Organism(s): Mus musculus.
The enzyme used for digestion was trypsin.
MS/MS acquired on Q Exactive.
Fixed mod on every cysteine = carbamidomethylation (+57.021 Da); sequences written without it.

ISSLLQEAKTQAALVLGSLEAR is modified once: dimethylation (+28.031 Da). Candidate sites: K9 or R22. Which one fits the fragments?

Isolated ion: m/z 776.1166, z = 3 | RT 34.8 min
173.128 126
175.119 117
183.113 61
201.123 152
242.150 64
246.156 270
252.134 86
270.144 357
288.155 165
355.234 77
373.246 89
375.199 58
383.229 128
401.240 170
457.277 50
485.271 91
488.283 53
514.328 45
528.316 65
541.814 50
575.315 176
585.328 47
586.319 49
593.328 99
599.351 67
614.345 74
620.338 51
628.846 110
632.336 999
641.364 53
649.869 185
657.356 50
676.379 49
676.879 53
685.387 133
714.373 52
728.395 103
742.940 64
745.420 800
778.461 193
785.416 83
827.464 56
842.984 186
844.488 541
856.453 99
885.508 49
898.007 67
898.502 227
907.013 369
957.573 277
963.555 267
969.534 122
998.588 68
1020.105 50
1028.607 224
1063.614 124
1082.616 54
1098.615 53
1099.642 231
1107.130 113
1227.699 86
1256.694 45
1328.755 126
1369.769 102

With the modification at K9, the peptide reads ISSLLQEAK[Dimethyl]TQAALVLGSLEAR. y6 at 632.336, y7 at 745.420 and y8 at 844.488 will fit K9 but will not fit R22.

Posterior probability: 0.90
Assignments:
a2 173.128
y1 175.119
b2-H2O 183.113
b2 201.123
int LQ 242.150
y2 246.156
b3-H2O 270.144
b3 288.155
int LLQ 355.234
a4 373.246
y3 375.199
b4-H2O 383.229
b4 401.240
int AK[Dimethyl]TQ 457.277
int QEAK[Dimethyl] 485.271
y4 488.283
b5 514.328
y5 575.315
b11 2+ 614.345
y6 632.336
b12 2+ 649.869
b13-H2O 2+ 676.379
b13-NH3 2+ 676.879
b13 2+ 685.387
y7-NH3 728.395
y14 2+ 742.940
y7 745.420
y15 2+ 778.461
y8-NH3 827.464
y16 2+ 842.984
y8 844.488
y17-H2O 2+ 898.007
y17-NH3 2+ 898.502
y17 2+ 907.013
y9 957.573
y18 2+ 963.555
b9 998.588
y19 2+ 1020.105
y10 1028.607
y20 2+ 1063.614
b10-NH3 1082.616
y21-NH3 2+ 1098.615
b10 1099.642
y21 2+ 1107.130
b11 1227.699
y13 1328.755
b13 1369.769